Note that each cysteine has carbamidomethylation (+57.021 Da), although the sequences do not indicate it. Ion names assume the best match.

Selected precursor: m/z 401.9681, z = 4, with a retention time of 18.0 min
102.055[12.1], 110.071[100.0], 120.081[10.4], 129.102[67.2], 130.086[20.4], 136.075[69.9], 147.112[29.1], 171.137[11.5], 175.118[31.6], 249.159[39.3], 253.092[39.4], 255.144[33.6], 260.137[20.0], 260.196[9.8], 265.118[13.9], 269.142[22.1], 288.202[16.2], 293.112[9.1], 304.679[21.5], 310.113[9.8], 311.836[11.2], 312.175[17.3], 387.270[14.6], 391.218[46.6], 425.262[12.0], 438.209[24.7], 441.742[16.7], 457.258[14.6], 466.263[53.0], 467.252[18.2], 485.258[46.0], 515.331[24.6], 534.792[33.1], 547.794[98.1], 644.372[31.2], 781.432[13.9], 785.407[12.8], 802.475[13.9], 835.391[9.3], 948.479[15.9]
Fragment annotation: {"y1": 175.118, "y2": 288.202, "y3": 387.270, "y4": 515.331, "y5": 644.372, "y6": 781.432, "y6^2+": 391.218, "y7^2+": 441.742, "y8^2+": 485.258, "y9^2+": 534.792, "b2": 253.092, "b3": 310.113, "b4": 438.209, "b5^2+": 269.142, "b5-H2O^2+": 260.137, "E immonium": 102.055, "H immonium": 110.071}
Proposed sequence: HDGKVVSTHEQVLR (prob. 99%)
PTMs: none | Molecular formula: C68H113N23O22 | Precursor error: +0.2 ppm | Bonds covered: 12 of 13 | Source protein: Keratin, type I cytoskeletal 14 (KRT14, P02533) | Observed mass: 1603.843 Da | Residues the ladder does not order: H1-D2

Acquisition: The sample material stems from Homo sapiens. Ion dissociation was performed by HCD.